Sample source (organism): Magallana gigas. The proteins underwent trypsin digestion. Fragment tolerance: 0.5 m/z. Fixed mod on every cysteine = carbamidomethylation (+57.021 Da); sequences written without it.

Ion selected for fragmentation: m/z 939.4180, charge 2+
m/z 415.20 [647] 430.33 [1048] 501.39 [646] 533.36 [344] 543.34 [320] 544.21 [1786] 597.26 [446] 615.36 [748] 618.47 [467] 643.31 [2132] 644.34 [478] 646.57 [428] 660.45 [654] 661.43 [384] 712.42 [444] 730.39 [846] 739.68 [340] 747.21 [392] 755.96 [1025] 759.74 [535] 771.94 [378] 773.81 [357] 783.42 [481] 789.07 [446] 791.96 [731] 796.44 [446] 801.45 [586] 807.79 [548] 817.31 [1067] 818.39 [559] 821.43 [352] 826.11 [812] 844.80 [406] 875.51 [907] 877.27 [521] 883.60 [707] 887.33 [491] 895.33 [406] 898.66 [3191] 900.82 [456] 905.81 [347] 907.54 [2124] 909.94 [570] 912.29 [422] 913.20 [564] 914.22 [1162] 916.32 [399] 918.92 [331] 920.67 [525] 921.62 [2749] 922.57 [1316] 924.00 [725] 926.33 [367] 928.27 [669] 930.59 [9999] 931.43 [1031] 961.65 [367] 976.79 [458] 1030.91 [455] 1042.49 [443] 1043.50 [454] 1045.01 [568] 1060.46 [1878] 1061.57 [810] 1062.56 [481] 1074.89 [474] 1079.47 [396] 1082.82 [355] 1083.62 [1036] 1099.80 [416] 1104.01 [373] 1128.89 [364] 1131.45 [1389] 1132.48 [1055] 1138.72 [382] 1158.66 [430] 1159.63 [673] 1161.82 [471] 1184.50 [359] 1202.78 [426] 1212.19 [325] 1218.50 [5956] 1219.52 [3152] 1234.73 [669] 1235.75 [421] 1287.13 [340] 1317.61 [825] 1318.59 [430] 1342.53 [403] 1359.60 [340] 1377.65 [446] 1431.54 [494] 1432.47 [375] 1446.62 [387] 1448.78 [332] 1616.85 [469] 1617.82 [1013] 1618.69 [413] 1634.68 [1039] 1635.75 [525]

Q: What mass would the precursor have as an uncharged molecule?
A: That works out to 1876.821 Da: (m/z − 1.00728) × 2.

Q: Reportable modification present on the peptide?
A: Yes, oxidation on M4.

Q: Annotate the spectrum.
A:
- 430.33: y3
- 501.39: y4
- 730.39: y6
- 817.31: y7
- 931.43: y8
- 1060.46: y9
- 1218.50: y11
- 1317.61: y12
- 1446.62: y13
- 826.11: y15^2
- 875.51: y16^2
- 660.45: b6
- 818.39: b8
- 1377.65: b13
- 1634.68: b15
- 712.42: y6-H2O
- 1042.49: y9-H2O
- 415.20: b4-NH3
- 544.21: b5-NH3
- 643.31: b6-NH3
- 1359.60: b13-H2O
- 1431.54: b14-NH3
- 1131.45: y10 or b11-NH3
- 930.59: parent-H2O^2
- 644.34: b6-NH3 iso1
- 1061.57: y9 iso1
- 1219.52: y11 iso1
- 1318.59: y12 iso1
- 1432.47: b14-NH3 iso1
- 1635.75: b15 iso1

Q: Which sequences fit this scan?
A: QVGM[Oxidation]EVSAENSNDAWPK
Reliability: secure

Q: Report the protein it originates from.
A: Mitochondrial import receptor subunit TOM70 (CGI_10009693, K1R9P5), residues 6 to 22; number of other genes with the same peptide: 1.

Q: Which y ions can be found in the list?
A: y3, y4, y6, y7, y8, y9, y11, y12, y13, y15 and y16.